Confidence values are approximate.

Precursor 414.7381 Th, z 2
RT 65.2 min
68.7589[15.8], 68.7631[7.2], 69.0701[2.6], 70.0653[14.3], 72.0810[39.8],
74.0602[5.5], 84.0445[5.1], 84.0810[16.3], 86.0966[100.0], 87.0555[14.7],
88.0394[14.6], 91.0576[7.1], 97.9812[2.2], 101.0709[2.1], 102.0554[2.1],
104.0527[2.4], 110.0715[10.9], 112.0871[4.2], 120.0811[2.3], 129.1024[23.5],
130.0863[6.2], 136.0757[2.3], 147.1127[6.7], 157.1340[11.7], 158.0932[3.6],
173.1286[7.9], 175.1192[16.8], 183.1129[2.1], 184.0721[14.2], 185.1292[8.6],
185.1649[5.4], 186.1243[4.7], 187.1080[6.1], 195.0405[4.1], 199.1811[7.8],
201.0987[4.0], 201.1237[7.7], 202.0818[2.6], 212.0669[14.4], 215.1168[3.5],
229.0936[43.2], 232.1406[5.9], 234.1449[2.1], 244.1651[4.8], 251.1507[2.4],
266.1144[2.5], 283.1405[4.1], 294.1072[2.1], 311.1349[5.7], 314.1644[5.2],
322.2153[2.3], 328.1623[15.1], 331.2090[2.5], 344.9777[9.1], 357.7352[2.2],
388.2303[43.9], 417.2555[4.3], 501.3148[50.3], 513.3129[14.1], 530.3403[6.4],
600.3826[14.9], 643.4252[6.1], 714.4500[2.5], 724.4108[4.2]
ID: NNVIGVGR [0.99]
Modified residues: none
Theoretical neutral mass: 827.4613 Da
Explained intensity: 56%
Backbone bonds with an ion: 6 of 7
Protein match: TEStin (Human testis-derived transcript) homolog (tes-1, Q17525)
Protein positions: 227-234
What each peak is: 175.1192: y1; 232.1406: y2; 331.2090: y3; 388.2303: y4; 501.3148: y5; 600.3826: y6; 229.0936: b2; 328.1623: b3; 158.0932: y1-17; 215.1168: y2-17; 212.0669: b2-17; 311.1349: b3-17; 87.0555: a1; 201.0987: a2; 72.0810: imm V; 86.0966: imm L/I; 112.0871: imm R-17

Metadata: The sample is from Caenorhabditis elegans. Sample details: material: whole animals, neuronal proteins labelled by TurboID; genotype: pan-neuronal pkc-1(A160E) gain of function; pan-neuronal TurboID; time: young adult; extract: streptavidin-enriched proteins, total peptides. The digestion used trypsin. Setup: Q Exactive HF, HCD.